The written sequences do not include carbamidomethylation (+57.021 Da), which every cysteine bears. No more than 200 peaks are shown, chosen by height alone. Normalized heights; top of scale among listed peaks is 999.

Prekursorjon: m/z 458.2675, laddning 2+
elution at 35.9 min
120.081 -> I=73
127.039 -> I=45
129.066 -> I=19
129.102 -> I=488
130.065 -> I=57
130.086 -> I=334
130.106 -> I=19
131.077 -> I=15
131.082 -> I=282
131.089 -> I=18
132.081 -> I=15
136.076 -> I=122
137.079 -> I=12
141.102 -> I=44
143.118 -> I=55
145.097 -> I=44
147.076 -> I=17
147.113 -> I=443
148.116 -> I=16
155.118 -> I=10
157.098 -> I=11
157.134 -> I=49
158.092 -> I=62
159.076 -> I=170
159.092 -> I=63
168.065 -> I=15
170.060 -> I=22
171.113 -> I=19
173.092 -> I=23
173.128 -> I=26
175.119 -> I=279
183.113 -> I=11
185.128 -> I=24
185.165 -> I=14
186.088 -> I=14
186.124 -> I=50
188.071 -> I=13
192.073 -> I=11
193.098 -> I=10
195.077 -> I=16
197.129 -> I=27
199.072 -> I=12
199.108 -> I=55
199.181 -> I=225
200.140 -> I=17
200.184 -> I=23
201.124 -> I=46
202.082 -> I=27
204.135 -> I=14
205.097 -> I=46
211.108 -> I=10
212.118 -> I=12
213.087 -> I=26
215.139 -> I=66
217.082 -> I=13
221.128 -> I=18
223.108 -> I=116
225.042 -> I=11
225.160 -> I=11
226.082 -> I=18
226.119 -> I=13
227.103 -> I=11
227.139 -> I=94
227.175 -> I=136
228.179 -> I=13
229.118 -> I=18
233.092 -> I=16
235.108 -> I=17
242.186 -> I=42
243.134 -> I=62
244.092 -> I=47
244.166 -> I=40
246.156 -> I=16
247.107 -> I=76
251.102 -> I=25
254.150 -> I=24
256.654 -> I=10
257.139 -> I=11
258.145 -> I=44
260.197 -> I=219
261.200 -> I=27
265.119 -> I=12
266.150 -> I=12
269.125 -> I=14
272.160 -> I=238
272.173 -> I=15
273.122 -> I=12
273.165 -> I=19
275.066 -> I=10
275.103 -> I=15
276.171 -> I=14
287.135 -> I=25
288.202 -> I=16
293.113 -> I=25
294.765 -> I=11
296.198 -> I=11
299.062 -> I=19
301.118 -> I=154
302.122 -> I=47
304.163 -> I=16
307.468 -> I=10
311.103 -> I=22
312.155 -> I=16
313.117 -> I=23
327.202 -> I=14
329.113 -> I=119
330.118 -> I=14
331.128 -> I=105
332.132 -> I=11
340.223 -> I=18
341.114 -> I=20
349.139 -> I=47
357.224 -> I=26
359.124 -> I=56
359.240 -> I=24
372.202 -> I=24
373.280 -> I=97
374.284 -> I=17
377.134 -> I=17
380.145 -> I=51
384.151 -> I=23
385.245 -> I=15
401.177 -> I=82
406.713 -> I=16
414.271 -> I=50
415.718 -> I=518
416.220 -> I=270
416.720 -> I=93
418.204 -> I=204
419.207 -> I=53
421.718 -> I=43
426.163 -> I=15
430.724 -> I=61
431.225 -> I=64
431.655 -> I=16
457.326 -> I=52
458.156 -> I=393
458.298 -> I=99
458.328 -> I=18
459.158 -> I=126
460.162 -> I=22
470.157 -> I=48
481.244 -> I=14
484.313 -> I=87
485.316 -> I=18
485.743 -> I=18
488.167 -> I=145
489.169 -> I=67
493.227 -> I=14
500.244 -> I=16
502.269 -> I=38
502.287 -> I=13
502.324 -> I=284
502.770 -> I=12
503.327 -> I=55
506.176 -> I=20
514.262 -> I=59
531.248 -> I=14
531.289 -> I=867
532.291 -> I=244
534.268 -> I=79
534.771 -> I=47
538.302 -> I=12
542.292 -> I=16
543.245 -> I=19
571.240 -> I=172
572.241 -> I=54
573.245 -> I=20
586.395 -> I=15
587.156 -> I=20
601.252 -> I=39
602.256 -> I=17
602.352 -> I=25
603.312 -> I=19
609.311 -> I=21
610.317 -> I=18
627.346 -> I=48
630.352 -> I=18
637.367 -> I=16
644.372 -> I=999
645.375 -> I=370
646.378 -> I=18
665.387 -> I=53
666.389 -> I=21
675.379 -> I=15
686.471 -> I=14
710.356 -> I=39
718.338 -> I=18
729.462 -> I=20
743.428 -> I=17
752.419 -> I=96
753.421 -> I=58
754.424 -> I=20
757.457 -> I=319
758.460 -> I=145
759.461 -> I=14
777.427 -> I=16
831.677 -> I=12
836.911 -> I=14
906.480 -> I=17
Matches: {"SAILLNER": 0.99}
Formula: C39H70N12O13 | Theoretical neutral mass: 914.5185 Da | Precursor mass error: +2.1 ppm | Explained intensity: 34% | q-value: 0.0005 | From protein: Membrane-bound O-acyltransferase GUP1 (GUP1, P53154) | Species: Saccharomyces cerevisiae | Residues the ladder does not order: S1-A2
Interpreted peaks:
- 131.082: a2
- 158.092: y1-17
- 159.076: b2
- 175.119: y1
- 244.166: a3
- 254.150: b3-18
- 257.139: y4-18^2
- 266.150: y4^2
- 272.160: b3
- 273.165: b3+i
- 287.135: y2-17
- 304.163: y2
- 385.245: b4
- 401.177: y3-17
- 418.204: y3
- 419.207: y3+i
- 514.262: y4-17
- 531.289: y4
- 532.291: y4+i
- 627.346: y5-17
- 644.372: y5
- 645.375: y5+i
- 646.378: y5+2i
- 757.457: y6
- 758.460: y6+i
- 759.461: y6+2i

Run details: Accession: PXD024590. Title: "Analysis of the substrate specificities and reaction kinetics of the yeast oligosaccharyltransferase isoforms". This one is from Saccharomyces cerevisiae. The sample: strain: BY4742 derivative; material: purified oligosaccharyltransferase complex; genotype: OST3 complex only (ost6 deletion, OST3 overexpression, OST4-1D4 tag); extract: tryptic peptides, EndoH deglycosylated. enzyme=trypsin. Fragmentation: HCD; instrument: Q Exactive.